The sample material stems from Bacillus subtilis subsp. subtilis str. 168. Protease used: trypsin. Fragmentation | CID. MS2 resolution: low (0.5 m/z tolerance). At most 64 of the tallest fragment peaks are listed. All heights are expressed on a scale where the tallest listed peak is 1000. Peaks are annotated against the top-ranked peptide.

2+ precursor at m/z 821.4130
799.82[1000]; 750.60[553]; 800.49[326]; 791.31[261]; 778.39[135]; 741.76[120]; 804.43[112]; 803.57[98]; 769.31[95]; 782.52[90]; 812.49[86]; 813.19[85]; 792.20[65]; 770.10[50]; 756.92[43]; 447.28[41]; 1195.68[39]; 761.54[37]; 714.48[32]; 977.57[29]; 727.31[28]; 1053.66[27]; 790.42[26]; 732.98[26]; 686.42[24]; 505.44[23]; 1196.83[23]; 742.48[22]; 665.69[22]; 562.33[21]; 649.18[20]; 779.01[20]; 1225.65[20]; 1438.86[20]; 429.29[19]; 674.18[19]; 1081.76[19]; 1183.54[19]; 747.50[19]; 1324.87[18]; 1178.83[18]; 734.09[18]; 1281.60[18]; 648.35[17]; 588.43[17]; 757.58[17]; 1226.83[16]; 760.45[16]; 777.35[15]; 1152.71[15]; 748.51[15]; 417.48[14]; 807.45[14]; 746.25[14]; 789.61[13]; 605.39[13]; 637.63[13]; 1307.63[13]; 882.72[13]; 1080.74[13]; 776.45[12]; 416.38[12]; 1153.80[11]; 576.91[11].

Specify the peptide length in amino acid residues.
15 residues in total.

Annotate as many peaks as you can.
y4 = 447.28; y5 = 562.33; b6 = 665.69; y14-H2O^2 = 741.76; y14^2 = 750.60; precursor-H2O^2 = 812.49; y9 = 977.57; b11 = 1195.68; b11+i = 1196.83

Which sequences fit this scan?
[+43.0058]-VPGRLVGQTEDENGK - good

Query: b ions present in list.
b6 and b11.

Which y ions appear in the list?
y4, y5, y9 and y14.

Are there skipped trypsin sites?
1 missed, following R4.

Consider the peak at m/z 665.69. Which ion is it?
m/z: 665.69 | Ion: b6 | Description: the first 6 residues (VPGRLV), charge 1+